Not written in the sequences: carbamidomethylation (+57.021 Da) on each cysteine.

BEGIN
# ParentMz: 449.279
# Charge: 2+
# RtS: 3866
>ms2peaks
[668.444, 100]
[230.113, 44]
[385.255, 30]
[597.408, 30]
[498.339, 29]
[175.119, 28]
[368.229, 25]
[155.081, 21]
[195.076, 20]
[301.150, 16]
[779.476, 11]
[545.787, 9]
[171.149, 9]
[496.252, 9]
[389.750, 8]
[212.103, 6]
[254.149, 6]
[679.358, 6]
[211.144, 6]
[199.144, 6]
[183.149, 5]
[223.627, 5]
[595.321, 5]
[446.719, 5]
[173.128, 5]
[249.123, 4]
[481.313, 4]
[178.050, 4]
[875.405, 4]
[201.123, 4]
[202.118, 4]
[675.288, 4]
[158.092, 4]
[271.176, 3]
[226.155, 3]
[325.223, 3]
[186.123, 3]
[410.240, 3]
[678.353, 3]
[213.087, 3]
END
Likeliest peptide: TQAVLPLR (prob. 99%)
Mods: none | Elemental formula: C40H72N12O11 | Theoretical neutral mass: 896.5444 Da | Share of listed intensity explained: 70% | Bond coverage: 5 of 7
Explained peaks:
158.09,y(1)-NH3
175.12,y(1)
183.15,int. LP-CO
202.12,a(2)
211.14,int. LP
212.10,b(2)-H2O
213.09,b(2)-NH3
230.11,b(2)
271.18,y(2)-NH3
301.15,b(3)
368.23,y(3)-NH3
385.26,y(3)
481.31,y(4)-NH3
498.34,y(4)
597.41,y(5)
668.44,y(6)
779.48,y(7)-NH3

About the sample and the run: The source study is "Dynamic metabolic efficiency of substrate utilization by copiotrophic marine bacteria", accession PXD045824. The study's record names Alteromonas macleodii and Ruegeria pomeroyi DSS-3. Recorded for this sample: strain: DSS-3; material: cells; medium: acetate. The proteins had been digested by trypsin. Recorded on Orbitrap Fusion.